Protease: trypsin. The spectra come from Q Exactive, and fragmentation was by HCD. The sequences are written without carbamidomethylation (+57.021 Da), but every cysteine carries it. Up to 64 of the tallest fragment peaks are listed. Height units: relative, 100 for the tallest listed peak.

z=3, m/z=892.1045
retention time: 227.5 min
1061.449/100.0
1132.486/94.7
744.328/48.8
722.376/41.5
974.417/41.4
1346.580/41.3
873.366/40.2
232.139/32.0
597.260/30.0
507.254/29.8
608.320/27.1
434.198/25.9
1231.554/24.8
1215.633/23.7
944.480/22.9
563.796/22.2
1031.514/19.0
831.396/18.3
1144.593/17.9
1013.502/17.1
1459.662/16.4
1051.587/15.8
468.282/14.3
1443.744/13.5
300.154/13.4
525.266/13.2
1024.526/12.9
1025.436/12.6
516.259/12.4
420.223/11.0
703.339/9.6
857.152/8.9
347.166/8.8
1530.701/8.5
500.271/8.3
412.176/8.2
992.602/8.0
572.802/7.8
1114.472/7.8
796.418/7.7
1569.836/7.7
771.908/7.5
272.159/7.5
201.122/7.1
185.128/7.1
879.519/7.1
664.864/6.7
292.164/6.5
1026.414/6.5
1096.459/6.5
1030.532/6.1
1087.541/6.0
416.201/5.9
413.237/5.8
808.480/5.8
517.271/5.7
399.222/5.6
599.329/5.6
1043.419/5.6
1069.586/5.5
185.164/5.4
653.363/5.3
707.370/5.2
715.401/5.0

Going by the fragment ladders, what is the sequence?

In neutral form, the 3+ precursor at m/z 892.1045 has a mass of 2673.292 Da.

y ladder, starting at 19.018 for water plus a proton, read from the C-terminus:
y2 232.139: +213.121 = a gap consistent with G + R, or N + V
y3 347.166: +115.027 = D
y4 434.198: +87.032 = S
y5 597.260: +163.062 = Y
y6 744.328: +147.068 = F
y7 873.366: +129.038 = E
y8 974.417: +101.051 = T
y9 1061.449: +87.032 = S
y10 1132.486: +71.037 = A
y11 1231.554: +99.068 = V
y12 1346.580: +115.026 = D
y13 1459.662: +113.082 = L/I
y14 1530.701: +71.039 = A
Intact peptide (MH+) less the final y ion: 1143.60 = a stretch that the mass alone does not identify

b series, N-terminal end first, starting from the mass of a proton (1.007):
b ion 420.223: +419.216 = a stretch that the mass alone does not identify
b ion 517.271: +97.048 = P
b ion 703.339: +186.068 = a gap consistent with W, or A + D, or E + G
b ion 831.396: +128.057 = Q
b ion 944.480: +113.084 = L/I
b ion 1031.514: +87.034 = S
b ion 1144.593: +113.079 = L/I
b ion 1215.633: +71.040 = A
b ion 1443.744: +228.111 = a gap consistent with D + L/I, or E + V, or M + P

Combined: (419.216 Da)P(186.068 Da)QLSLALDVASTEFYSD(213.121 Da). These steps give only the mass of each gap. L stands for leucine or isoleucine, which have the same mass.

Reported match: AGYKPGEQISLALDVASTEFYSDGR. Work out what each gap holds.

AGYK weighs 419.217, for the gap of 419.216.
GE weighs 186.064, for the gap of 186.068.
GR weighs 213.123, for the gap of 213.121.
The peptide's calculated mass is 2673.292 Da.

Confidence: very high
Peak identities: 185.128 internal LA, 201.122 internal IS, 232.139 y2, 272.159 internal SLA, 292.164 internal YK, 300.154 internal ALD, 347.166 y3, 399.222 internal ALDV, 413.237 internal LALD, 416.201 b8++, 420.223 b4, 434.198 y4, 507.254 b10-H2O++, 516.259 b10++, 517.271 b5, 525.266 internal PGEQI, 563.796 b11-H2O++, 572.802 b11++, 597.260 y5, 608.320 b12++, 664.864 b13++, 703.339 b7, 722.376 b14++, 744.328 y6, 771.908 b15++, 831.396 b8, 873.366 y7, 944.480 b9, 974.417 y8, 1013.502 b10-H2O, 1031.514 b10, 1061.449 y9, 1114.472 y10-H2O, 1132.486 y10, 1144.593 b11, 1215.633 b12, 1231.554 y11, 1346.580 y12, 1443.744 b14, 1459.662 y13, 1530.701 y14